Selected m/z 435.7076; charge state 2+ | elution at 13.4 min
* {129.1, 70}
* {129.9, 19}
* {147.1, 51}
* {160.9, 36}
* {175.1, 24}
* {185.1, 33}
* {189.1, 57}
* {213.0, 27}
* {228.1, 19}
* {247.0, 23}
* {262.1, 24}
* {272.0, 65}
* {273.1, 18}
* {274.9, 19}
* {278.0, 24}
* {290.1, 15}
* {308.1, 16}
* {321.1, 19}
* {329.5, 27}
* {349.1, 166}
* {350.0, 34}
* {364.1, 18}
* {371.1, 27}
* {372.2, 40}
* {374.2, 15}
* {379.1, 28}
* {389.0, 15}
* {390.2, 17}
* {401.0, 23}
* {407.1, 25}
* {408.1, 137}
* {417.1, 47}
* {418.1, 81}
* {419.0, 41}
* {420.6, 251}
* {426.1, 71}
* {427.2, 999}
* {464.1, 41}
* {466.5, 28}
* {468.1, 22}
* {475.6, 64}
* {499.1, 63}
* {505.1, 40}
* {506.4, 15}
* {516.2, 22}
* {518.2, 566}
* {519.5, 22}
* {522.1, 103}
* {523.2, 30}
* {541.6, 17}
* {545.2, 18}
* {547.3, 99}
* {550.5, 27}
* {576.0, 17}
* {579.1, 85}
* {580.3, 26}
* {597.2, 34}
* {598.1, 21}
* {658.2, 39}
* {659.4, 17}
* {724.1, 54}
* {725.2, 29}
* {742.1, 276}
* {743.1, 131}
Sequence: KYDDAMK [0.99]
PTMs: none
Calculated monoisotopic mass: 869.3953 Da
Mass error: +6.1 ppm
Matched intensity: 25%
Protein match: 5-amino-6-(5-phospho-D-ribitylamino)uracil phosphatase YbjI (ybjI, P75809)
Protein positions: 117-123
Protein's organism: Escherichia coli
Observed mass: 869.401 Da
Peak identities: 129.1 [y1-H2O] | 147.1 [y1] | 278.0 [y2] | 349.1 [y3] | 350.0 [y3 isotope] | 379.1 [a3] | 407.1 [b3] | 464.1 [y4] | 505.1 [b4-NH3] | 522.1 [b4] | 523.2 [b4 isotope] | 579.1 [y5] | 580.3 [y5 isotope] | 742.1 [y6] | 743.1 [y6 isotope]

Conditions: Origin (species): Escherichia coli. Experimental condition: material: cells. The protease here was trypsin. Instrument: LTQ Orbitrap Elite, CID. Low-resolution MS/MS; allow 0.5 m/z on fragment masses.